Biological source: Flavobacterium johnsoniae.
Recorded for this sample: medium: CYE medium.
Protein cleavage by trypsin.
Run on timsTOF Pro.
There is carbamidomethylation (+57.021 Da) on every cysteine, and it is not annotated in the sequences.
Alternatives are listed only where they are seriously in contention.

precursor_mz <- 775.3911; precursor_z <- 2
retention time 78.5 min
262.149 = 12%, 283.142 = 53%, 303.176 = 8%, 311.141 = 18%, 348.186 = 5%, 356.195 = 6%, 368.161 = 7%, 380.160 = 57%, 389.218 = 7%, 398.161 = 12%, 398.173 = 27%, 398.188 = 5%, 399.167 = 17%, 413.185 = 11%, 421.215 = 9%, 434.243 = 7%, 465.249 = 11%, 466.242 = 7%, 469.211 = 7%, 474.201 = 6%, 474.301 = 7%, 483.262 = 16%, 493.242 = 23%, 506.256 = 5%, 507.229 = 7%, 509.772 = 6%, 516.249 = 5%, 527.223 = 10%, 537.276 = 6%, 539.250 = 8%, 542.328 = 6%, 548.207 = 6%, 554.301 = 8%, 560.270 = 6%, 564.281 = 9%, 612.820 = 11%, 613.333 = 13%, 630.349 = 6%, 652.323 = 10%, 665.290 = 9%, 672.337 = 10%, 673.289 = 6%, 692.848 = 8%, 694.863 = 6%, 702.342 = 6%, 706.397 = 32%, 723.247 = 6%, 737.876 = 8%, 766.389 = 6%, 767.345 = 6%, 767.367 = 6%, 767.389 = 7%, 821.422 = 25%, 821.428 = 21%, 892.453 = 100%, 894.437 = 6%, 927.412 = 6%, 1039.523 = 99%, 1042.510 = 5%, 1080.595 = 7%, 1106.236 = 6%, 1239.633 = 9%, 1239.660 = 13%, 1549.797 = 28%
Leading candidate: FYSLFADTMVLSR
Match probability: 0.99
Modifications: none
Chemical formula: C72H108N16O20S
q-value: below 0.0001
Stretches of unproven order: F1-Y2, T8-M9, V10-L11, S12-R13
Annotation: y_2 (262.149) | y_4 (474.301) | y_6 (706.397) | y_7 (821.422) | y_8 (892.453) | y_9 (1039.523) | y_11 (1239.633) | b_2 (311.141) | b_3 (398.173) | y_12-H2O^2 (692.848) | b_3-H2O (380.160) | b_4-H2O (493.242) | b_8-H2O (927.412) | a_2 (283.142) | p-H2O^2 (766.389)